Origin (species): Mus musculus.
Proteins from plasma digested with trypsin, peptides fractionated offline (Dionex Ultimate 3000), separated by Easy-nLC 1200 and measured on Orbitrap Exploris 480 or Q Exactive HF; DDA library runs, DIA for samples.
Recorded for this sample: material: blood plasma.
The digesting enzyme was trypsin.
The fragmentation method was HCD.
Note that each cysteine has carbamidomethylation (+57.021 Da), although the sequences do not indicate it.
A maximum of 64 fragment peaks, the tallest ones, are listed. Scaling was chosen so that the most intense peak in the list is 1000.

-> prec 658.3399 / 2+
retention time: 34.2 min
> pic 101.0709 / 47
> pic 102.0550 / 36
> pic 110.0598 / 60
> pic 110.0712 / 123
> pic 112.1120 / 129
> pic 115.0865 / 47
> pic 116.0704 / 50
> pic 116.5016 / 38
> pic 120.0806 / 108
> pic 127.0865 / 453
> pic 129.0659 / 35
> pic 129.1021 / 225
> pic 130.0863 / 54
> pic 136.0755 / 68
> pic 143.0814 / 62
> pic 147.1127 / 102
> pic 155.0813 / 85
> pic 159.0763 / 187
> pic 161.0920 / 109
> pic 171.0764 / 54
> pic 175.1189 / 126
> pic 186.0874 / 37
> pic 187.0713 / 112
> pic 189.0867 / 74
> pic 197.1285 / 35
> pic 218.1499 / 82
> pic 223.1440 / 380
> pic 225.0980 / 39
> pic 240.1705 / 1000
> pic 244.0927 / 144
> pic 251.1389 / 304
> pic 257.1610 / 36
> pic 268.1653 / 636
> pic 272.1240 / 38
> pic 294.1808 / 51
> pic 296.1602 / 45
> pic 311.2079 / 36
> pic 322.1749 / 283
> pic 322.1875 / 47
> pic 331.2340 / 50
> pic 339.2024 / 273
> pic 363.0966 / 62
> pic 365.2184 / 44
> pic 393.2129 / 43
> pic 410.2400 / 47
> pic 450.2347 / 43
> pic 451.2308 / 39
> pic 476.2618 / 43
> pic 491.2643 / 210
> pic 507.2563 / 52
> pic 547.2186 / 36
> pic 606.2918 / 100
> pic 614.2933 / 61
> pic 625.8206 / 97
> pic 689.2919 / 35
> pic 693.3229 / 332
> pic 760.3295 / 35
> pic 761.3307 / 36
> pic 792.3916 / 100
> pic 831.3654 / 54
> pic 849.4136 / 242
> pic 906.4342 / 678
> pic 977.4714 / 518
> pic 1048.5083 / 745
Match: [+26.0157]-QLAAGGVSDCLAK
Estimated confidence: medium
Ions assigned: 147.1127 [y1+], 218.1499 [y2+], 331.2340 [y3+], 491.2643 [y4+], 606.2918 [y5+], 693.3229 [y6+], 792.3916 [y7+], 849.4136 [y8+], 906.4342 [y9+], 977.4714 [y10+], 1048.5083 [y11+], 155.0813 [b1+], 268.1653 [b2+], 339.2024 [b3+], 410.2400 [b4+], 129.1021 [y1-H2O+], 130.0863 [y1-NH3+], 251.1389 [b2-NH3+], 322.1749 [b3-NH3+], 393.2129 [b4-NH3+], 450.2347 [b5-NH3+], 507.2563 [b6-NH3+], 127.0865 [a1+], 240.1705 [a2+], 311.2079 [a3+], 115.0865 [int(AA-CO)], 129.0659 [int(AG)], 143.0814 [int(AA)], 186.0874 [int(AGG)], 363.0966 [int(SDC)], 101.0709 [imm Q]